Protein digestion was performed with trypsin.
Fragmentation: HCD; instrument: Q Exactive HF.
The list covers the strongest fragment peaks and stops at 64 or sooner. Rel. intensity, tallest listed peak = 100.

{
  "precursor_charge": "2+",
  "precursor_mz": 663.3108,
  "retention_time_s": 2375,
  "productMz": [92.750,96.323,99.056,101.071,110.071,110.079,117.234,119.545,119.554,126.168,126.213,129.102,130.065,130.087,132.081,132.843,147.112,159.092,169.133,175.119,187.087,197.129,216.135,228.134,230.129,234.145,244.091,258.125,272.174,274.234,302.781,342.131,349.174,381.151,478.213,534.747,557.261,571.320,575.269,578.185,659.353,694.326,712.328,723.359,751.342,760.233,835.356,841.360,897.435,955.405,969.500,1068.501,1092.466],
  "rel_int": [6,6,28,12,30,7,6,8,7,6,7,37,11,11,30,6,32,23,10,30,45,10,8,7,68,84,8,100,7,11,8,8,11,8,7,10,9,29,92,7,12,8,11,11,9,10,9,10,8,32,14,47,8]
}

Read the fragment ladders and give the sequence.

The precursor is at m/z 663.3108, its charge is 2+, and its neutral mass is 1324.607 Da.

From the C-terminus, the y series, with water plus one proton (19.018) as its origin:
y1 147.112: +128.094 = K
y2 234.145: +87.033 = S
y3 349.174: +115.029 = D
y4 478.213: +129.039 = E
y5 575.269: +97.056 = P
y6 712.328: +137.059 = H
y7 841.360: +129.032 = E
y8 955.405: +114.045 = N
y9 1068.501: +113.096 = L/I
Difference between MH+ and the last y ion: 257.11 = a mass that would fit A + W, or E + Q

b-ion series, N-terminus onward, starting at 1.007 (a proton):
b2 258.125: +257.118 = a mass that would fit A + W, or E + K, or E + Q
b 751.342: +493.217 = a gap that this step does not resolve
b 1092.466: +341.124 = a gap that this step does not resolve
Step from the final b ion to the whole peptide (MH+ - H2O): 215.14 = a mass that would fit K + S

Result: [257.118 Da]LNEHPEDSK, incomplete where a mass is shown. L = Leu or Ile.

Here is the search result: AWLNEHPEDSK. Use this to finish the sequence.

257.118 = AW (calculated 257.116)
The whole peptide comes to 1324.605 Da, against 1324.607 measured.

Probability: 99%
Annotation: y1 at 147.112, y2 at 234.145, y3 at 349.174, y4 at 478.213, y5 at 575.269, y6 at 712.328, y7 at 841.360, y8 at 955.405, y9 at 1068.501, y9++ at 534.747, b2 at 258.125, b6 at 751.342, b9 at 1092.466, y1-H2O at 129.102, y1-NH3 at 130.087, y2-H2O at 216.135, y5-H2O at 557.261, y6-H2O at 694.326, a2 at 230.129, a6 at 723.359, int(LN) at 228.134, int(NE) at 244.091, int(PED) at 342.131, int(NEH) at 381.151, immonium H at 110.071, immonium W at 159.092